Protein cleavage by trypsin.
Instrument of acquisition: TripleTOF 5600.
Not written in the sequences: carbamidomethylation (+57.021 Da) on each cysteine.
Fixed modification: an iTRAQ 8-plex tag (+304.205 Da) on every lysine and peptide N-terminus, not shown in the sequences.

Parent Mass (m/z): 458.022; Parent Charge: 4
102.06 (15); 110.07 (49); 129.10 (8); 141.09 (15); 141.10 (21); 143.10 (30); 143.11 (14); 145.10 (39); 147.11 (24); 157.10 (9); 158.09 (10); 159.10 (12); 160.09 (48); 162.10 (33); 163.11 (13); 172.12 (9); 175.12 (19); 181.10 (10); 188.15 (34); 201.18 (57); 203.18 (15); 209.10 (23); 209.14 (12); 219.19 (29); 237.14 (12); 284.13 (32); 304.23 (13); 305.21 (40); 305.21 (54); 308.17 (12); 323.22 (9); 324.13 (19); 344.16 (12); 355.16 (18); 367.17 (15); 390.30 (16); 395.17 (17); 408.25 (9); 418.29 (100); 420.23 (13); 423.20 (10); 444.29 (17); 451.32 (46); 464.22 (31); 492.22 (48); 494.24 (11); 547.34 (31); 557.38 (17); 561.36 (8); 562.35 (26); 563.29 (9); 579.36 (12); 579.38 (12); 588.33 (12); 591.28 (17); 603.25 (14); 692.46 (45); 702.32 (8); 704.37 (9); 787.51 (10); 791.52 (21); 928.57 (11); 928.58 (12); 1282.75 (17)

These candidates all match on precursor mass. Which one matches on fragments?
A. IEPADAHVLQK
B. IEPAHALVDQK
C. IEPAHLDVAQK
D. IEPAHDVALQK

Option A. Matched b and y ions stand at 8 for A, 5 for B, 5 for C and 6 for D.

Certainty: secure, 99%
Ions assigned: {"immonium E": 102.06, "immonium H": 110.07, "int PAD": 284.13, "intact tag": 305.21, "int AHV": 308.17, "int DAH": 324.13, "int PADA": 355.16, "a1+": 390.30, "int ADAH": 395.17, "b1+": 418.29, "y1+": 451.32, "int PADAH": 492.22, "b2+": 547.34, "y2-H2O+": 561.36, "y2-NH3+": 562.35, "y2+": 579.38, "int PADAHV": 591.28, "y3+": 692.46, "y4+": 791.52, "y5+": 928.58, "y9+": 1282.75}